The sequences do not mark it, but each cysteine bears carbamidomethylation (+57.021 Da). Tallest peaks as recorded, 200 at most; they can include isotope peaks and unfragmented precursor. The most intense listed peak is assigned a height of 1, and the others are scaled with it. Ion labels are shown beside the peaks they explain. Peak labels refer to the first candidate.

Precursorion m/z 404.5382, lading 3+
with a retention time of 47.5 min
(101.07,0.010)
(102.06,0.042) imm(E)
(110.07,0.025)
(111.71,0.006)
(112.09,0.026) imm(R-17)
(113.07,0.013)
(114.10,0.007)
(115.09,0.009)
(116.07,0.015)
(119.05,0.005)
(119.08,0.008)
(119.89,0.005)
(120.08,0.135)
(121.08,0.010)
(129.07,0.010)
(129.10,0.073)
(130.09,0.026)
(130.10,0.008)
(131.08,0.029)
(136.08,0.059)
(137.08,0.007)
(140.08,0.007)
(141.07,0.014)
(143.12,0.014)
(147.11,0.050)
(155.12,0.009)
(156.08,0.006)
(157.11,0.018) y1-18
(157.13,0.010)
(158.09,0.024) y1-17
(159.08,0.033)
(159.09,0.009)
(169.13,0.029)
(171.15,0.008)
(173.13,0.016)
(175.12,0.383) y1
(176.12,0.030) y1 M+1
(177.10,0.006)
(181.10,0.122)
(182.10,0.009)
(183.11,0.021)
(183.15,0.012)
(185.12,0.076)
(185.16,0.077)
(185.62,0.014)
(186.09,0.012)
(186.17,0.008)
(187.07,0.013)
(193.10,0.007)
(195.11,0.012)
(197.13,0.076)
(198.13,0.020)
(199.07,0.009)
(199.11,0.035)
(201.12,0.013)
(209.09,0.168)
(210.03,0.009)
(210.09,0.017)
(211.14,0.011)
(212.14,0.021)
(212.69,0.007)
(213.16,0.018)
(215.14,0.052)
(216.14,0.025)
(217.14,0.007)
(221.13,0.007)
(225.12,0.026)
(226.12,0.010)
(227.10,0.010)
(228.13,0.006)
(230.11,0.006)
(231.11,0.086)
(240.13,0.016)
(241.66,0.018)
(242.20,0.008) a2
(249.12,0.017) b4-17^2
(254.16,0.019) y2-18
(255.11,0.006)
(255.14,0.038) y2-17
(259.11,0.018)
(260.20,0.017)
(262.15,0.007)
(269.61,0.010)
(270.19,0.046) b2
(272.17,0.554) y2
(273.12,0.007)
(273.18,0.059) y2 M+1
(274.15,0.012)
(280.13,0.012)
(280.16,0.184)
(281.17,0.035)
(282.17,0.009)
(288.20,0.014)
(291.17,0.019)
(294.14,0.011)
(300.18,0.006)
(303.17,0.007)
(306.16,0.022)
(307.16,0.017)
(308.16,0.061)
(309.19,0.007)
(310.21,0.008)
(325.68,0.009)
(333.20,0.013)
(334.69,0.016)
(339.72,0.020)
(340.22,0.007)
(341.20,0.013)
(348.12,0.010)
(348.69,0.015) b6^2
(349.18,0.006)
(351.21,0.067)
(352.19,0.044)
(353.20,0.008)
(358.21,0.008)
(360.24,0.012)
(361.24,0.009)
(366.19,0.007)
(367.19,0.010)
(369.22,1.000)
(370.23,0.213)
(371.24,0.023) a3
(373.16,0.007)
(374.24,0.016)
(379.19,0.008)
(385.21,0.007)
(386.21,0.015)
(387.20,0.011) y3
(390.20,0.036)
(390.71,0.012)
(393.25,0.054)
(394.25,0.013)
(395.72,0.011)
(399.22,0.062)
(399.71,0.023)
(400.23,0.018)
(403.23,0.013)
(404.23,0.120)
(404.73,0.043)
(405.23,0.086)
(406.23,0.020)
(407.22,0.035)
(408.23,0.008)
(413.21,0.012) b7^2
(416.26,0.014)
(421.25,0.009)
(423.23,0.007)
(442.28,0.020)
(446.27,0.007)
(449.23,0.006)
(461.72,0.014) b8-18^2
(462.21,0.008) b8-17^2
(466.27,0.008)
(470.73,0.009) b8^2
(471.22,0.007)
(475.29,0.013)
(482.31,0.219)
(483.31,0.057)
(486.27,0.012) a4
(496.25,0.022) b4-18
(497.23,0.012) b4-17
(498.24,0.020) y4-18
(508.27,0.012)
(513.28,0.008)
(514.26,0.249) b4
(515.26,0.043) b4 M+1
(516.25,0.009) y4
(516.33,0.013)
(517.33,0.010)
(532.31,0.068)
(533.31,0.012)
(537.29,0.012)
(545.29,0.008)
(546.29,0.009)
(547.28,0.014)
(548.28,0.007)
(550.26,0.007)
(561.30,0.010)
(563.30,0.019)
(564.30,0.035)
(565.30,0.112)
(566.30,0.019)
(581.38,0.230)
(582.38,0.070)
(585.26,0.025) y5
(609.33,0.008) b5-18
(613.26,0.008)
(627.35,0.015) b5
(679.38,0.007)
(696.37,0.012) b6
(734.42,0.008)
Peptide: RLEDIS(-18.01)EDPR (65%); alternatively RLEDISE(-18.01)DPR (20%)
These differ only in where the modification sits.
Protein: Sodium/glucose cotransporter 2 (Slc5a2, Q923I7)
Residues: 637-646
Organism: Mus musculus

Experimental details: The sample derives from Mus musculus. Peptides were generated by digestion with trypsin.